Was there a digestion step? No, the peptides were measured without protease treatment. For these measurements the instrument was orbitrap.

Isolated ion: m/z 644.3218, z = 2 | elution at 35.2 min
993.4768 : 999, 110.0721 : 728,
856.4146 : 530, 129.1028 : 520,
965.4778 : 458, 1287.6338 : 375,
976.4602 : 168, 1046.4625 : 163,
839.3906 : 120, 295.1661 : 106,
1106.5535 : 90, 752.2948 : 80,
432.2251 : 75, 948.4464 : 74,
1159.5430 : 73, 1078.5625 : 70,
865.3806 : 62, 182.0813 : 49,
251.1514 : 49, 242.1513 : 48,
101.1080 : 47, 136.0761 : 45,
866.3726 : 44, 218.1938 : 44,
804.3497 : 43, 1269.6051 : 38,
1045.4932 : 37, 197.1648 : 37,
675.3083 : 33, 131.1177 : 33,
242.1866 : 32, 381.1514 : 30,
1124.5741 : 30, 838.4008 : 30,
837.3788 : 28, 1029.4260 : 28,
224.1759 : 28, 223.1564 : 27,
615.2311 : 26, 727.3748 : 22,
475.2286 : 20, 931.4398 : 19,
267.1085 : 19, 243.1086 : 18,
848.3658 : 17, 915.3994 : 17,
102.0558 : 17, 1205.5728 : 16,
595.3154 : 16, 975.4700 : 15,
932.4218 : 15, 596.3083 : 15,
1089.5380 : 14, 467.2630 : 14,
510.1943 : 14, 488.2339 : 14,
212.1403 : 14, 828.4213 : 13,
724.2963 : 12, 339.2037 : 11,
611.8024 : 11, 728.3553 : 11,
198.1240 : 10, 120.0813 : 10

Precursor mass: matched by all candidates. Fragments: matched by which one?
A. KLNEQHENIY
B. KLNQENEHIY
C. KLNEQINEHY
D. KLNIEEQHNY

B, sequence KLNQENEHIY. Match counts for b and y ions: 9 for A, 13 for B, 7 for C and 6 for D.

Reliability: 0.99
Explained peaks: 993.4768 (b8+), 110.0721 (immonium H), 856.4146 (b7+), 965.4778 (a8+), 1287.6338 (parent+), 976.4602 (b8-NH3+), 1046.4625 (y8+), 839.3906 (b7-NH3+), 295.1661 (y2+), 1106.5535 (b9+), 432.2251 (y3+), 1159.5430 (y9+), 1078.5625 (a9+), 182.0813 (y1+), 251.1514 (int(HI)), 101.1080 (a1+), 136.0761 (immonium Y), 804.3497 (y6+), 675.3083 (y5+), 242.1866 (b2+), 381.1514 (int(NEH)), 838.4008 (b7-H2O+), 1029.4260 (y8-NH3+), 224.1759 (b2-H2O+), 223.1564 (int(HI-CO)), 727.3748 (b6+), 267.1085 (int(EH)), 243.1086 (int(NQ)), 915.3994 (y7-NH3+), 102.0558 (immonium E), 595.3154 (b5-H2O+), 975.4700 (b8-H2O+), 932.4218 (y7+), 596.3083 (b5-NH3+), 1089.5380 (b9-NH3+), 467.2630 (b4-NH3+), 510.1943 (int(ENEH)), 488.2339 (b8-H2O++), 828.4213 (a7+), 339.2037 (b3-NH3+)